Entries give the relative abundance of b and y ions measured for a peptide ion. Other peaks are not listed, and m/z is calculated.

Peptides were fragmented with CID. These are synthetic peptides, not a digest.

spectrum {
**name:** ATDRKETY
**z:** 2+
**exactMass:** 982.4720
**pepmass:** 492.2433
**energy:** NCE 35
#mass	int [%]	Annotation
173.092	14	b2
182.081	39	y1
283.129	64	y2
288.119	7	b3
348.687	75	y5^2+
351.182	25	b6^2+
401.706	100	b7^2+
406.201	32	y6^2+
444.220	14	b4
456.725	46	y7^2+
540.266	7	y4
572.315	50	b5
696.367	36	y5
701.358	82	b6
802.405	18	b7
811.394	21	y6
}

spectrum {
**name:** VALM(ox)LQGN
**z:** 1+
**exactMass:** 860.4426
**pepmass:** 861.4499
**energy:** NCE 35
#mass	int [%]	Annotation
284.197	2	b3
318.141	5	y3
431.232	29	b4
544.316	36	b5
578.260	16	y5
672.375	100	b6
691.344	29	y6
729.396	49	b7
762.381	4	y7
}

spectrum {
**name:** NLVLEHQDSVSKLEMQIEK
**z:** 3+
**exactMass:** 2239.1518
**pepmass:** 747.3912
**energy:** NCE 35
#mass	int [%]	Annotation
228.134	3	b2
276.155	2	y2
327.203	15	b3
389.239	2	y3
440.287	3	b4
445.736	2	y7^2+
509.784	2	y8^2+
517.298	2	y4
518.757	1	b9^2+
553.300	9	y9^2+
569.329	3	b5
602.834	2	y10^2+
611.807	1	b11^2+
646.350	19	y11^2+
648.339	7	y5
675.854	2	b12^2+
703.863	2	y12^2+
706.388	4	b6
732.396	6	b13^2+
767.893	5	y13^2+
777.381	10	y6
796.918	4	b14^2+
834.447	2	b7
836.422	27	y14^2+
862.438	4	b15^2+
890.465	15	y7
900.943	29	y15^2+
926.467	5	b16^2+
949.474	14	b8
957.485	100	y16^2+
983.009	3	b17^2+
1007.020	75	y17^2+
1018.560	4	y8
1036.506	2	b9
1047.530	7	b18^2+
1063.562	2	y18^2+
1105.592	5	y9
1135.574	6	b10
1204.661	3	y10
1222.606	3	b11
1291.693	2	y11
}

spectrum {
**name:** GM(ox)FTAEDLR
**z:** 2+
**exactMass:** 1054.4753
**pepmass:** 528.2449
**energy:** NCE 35
#mass	int [%]	Annotation
175.119	4	y1
205.064	21	b2
288.203	37	y2
352.133	21	b3
352.682	3	y6^2+
403.230	14	y3
426.217	5	y7^2+
453.180	18	b4
499.734	17	y8^2+
532.273	2	y4
603.310	45	y5
653.260	6	b6
704.357	58	y6
768.287	12	b7
851.426	100	y7
881.371	5	b8
}

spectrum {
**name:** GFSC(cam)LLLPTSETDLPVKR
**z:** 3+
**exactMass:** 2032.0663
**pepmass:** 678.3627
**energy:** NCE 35
#mass	int [%]	Annotation
292.129	2	b3
306.713	1	y5^2+
452.160	2	b4
499.335	4	y4
522.788	2	y9^2+
565.244	13	b5
573.312	5	y10^2+
612.419	9	y5
621.838	80	y11^2+
678.328	1	b6
727.446	2	y6
734.922	100	y13^2+
791.412	58	b7
828.494	4	y7
871.479	26	y15^2+
914.995	49	y16^2+
957.536	1	y8
1044.568	2	y9
1145.616	2	y10
}

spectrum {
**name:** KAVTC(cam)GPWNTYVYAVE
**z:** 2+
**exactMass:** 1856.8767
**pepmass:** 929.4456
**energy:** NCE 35
#mass	int [%]	Annotation
299.208	1	b3
318.166	1	y3
400.255	4	b4
481.229	7	y4
560.286	5	b5
580.298	2	y5
617.308	3	b6
689.335	2	b12^2+
743.361	3	y6
770.866	12	b13^2+
806.385	71	b14^2+
844.409	2	y7
855.919	100	b15^2+
900.440	4	b8
1014.483	3	b9
1115.530	4	b10
1278.594	7	b11
1298.605	2	y11
1377.662	25	b12
1458.636	1	y12
1540.725	10	b13
1559.683	1	y13
1611.762	6	b14
}

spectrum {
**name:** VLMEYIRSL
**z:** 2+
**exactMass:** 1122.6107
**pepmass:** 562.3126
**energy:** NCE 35
#mass	int [%]	Annotation
213.160	31	b2
219.134	12	y2
326.195	1	y5^2+
344.200	8	b3
375.235	37	y3
453.249	11	b7^2+
456.236	48	y7^2+
473.243	18	b4
488.319	46	y4
496.765	18	b8^2+
512.778	8	y8^2+
636.306	18	b5
651.382	63	y5
749.390	19	b6
780.425	52	y6
905.491	23	b7
911.466	100	y7
992.523	6	b8
1024.550	3	y8
}

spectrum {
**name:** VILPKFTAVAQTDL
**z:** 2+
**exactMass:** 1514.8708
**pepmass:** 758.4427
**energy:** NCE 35
#mass	int [%]	Annotation
247.129	2	y2
326.244	16	b3
348.177	20	y3
476.235	15	y4
485.310	2	b9^2+
520.829	2	b10^2+
547.272	53	y5
584.858	8	b11^2+
595.824	84	y11^2+
635.382	46	b12^2+
646.341	12	y6
652.366	100	y12^2+
692.895	63	b13^2+
698.460	11	b6
717.378	12	y7
799.508	9	b7
818.425	5	y8
870.545	17	b8
965.494	1	y9
969.613	100	b9
1040.650	27	b10
1093.589	1	y10
1168.709	30	b11
1190.642	56	y11
1269.757	3	b12
1303.726	9	y12
1384.783	1	b13
}

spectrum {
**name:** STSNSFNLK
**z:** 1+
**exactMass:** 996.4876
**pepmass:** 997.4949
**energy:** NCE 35
#mass	int [%]	Annotation
374.240	48	y3
390.162	8	b4
477.194	10	b5
521.308	52	y4
608.340	43	y5
624.262	14	b6
722.383	33	y6
738.305	25	b7
809.415	73	y7
851.389	100	b8
910.463	12	y8
}

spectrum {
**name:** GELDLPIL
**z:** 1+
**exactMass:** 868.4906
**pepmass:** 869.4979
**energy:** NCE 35
#mass	int [%]	Annotation
300.155	7	b3
342.239	100	y3
415.182	13	b4
455.323	10	y4
528.266	87	b5
570.350	5	y5
625.319	9	b6
683.434	7	y6
738.403	62	b7
812.476	3	y7
}

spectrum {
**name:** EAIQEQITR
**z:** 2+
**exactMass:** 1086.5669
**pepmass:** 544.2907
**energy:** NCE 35
#mass	int [%]	Annotation
175.119	18	y1
201.087	12	b2
259.158	2	y4^2+
276.167	85	y2
314.171	11	b3
387.709	53	y6^2+
389.251	61	y3
442.230	8	b4
444.251	69	y7^2+
479.769	2	y8^2+
517.309	75	y4
571.272	9	b5
646.352	100	y5
699.331	5	b6
774.410	67	y6
812.415	14	b7
887.495	12	y7
913.463	8	b8
}

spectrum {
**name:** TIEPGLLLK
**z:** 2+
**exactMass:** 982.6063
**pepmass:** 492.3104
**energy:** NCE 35
#mass	int [%]	Annotation
147.113	1	y1
215.139	32	b2
260.197	4	y2
320.723	1	y6^2+
344.182	9	b3
373.281	7	y3
385.245	4	y7^2+
441.234	1	b4
486.365	2	y4
543.386	3	y5
611.340	2	b6
640.439	100	y6
724.424	2	b7
769.482	93	y7
837.508	4	b8
}